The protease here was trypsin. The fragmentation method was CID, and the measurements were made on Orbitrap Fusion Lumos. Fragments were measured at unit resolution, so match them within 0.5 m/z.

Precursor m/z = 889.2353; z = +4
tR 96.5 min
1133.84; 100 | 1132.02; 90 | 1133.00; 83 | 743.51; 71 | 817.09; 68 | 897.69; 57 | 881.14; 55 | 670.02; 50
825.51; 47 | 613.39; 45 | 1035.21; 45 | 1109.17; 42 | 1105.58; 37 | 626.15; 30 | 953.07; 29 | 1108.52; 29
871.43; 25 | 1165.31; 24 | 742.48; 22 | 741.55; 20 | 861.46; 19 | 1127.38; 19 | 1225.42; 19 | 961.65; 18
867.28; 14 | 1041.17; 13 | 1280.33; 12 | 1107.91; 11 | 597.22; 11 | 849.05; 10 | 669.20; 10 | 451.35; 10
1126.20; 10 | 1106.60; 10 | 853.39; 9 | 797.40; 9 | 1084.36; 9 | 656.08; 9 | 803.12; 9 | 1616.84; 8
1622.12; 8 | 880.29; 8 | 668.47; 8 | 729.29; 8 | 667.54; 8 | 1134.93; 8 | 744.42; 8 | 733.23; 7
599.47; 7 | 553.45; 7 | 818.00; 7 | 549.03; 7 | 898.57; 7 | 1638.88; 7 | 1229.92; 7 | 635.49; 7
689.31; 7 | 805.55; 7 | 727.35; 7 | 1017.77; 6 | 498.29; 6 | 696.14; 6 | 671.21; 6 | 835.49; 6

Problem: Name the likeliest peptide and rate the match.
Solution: [TMTpro]-EK[TMTpro]ETEIFFQPSQGYRPPPFSEK[TMTpro]
Confidence: high, 99%

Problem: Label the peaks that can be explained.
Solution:
mz,ion
451.35,y1
498.29,b3^2
549.03,b4^2
553.45,y7^2
613.39,b5^2
667.54,y3
670.02,b6^2
741.55,y10^2
743.51,b7^2
797.40,y4-NH3
805.55,y11^2
817.09,b8^2 or b15^3
849.05,y12^2
881.14,b9^2
897.69,y13^2
961.65,y14^2
1035.21,y15^2
1041.17,y21^3
1105.58,y7
1106.60,y7 isotope
1108.52,y16^2
1165.31,y17^2
1225.42,b15^2
1229.92,y18^2
1280.33,y19^2

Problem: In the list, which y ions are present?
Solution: y1, y3, y7, y10, y11, y12, y13, y14, y15, y16, y17, y18, y19 and y21.

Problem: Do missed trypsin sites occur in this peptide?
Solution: Cleavage did not occur after K2; the total is 1.